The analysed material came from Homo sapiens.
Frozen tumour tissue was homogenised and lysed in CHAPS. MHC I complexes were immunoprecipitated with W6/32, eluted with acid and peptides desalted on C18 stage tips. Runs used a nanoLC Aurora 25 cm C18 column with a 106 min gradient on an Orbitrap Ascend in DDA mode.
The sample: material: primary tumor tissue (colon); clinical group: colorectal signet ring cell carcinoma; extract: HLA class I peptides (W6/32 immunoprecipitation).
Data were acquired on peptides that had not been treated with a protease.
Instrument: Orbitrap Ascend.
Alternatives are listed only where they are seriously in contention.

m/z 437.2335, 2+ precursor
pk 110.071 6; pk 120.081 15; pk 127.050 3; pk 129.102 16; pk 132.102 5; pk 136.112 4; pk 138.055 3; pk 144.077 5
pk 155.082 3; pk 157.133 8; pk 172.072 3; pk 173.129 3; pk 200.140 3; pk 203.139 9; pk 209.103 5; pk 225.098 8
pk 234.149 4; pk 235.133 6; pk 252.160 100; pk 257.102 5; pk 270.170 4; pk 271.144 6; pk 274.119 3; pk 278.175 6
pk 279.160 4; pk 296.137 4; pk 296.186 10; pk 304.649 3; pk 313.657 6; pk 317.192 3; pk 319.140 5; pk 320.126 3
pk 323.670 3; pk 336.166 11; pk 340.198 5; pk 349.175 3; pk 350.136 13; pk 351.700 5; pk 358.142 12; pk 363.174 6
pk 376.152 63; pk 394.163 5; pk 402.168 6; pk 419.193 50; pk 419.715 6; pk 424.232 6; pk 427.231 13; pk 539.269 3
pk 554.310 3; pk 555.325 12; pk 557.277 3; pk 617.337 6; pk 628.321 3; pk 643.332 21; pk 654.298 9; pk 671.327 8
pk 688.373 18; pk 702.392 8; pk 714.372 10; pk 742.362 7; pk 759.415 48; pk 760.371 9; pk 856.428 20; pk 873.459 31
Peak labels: 132.102 is y1 +L | 203.139 is y2 +A | 340.198 is y3 +H | 427.231 is y4 +S | 555.325 is y5 +K | 702.392 is y6 +F | 351.700 is y6^2 | 759.415 is y7 +G | 172.072 is b2 +NG | 319.140 is b3 +F | 671.327 is b6 +KSH | 336.166 is b6^2 | 742.362 is b7 +A | 654.298 is b6-NH3 | 363.174 is b7-NH3^2 | 144.077 is a2 | 643.332 is a6 | 714.372 is a7 | 873.459 is parent | 296.137 is int(SHA) | 424.232 is int(KSHA) | 110.071 is imm(H) | 120.081 is imm(F)
Suggested sequence: NGFKSHAL
Confidence: high
Mods: none | Formula: C39H60N12O11 | Explained intensity: 36% | Observed mass: 872.452 Da | Order not fixed by the main ion series: none